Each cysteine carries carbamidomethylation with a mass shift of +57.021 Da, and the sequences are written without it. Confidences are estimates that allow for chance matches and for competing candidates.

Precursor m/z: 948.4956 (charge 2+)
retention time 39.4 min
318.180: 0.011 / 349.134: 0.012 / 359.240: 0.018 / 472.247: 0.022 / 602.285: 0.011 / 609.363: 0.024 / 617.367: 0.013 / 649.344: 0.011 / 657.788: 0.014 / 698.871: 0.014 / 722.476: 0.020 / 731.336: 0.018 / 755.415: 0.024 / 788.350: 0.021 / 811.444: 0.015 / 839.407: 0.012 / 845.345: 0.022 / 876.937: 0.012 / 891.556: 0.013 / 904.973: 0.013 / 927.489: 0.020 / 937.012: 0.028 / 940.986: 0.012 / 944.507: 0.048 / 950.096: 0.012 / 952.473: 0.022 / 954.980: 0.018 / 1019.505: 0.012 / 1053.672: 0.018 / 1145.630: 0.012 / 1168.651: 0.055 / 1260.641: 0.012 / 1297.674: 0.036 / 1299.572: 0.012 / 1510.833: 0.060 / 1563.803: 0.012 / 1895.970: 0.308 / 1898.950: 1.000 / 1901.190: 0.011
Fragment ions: 617.37: y5; 944.51: y8; 839.41: b8; 952.47: b9; 927.49: y8-NH3; 1895.97: prec
Likeliest peptide: GLYGFVDSLPTENEKVK
Conf.: toss-up, 60%
Measured neutral mass: 1894.977 Da

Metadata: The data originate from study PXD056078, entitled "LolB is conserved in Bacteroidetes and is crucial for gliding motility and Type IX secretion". The biological material was derived from Flavobacterium johnsoniae. Proteolysis was carried out with trypsin. Instrument of acquisition: timsTOF Pro.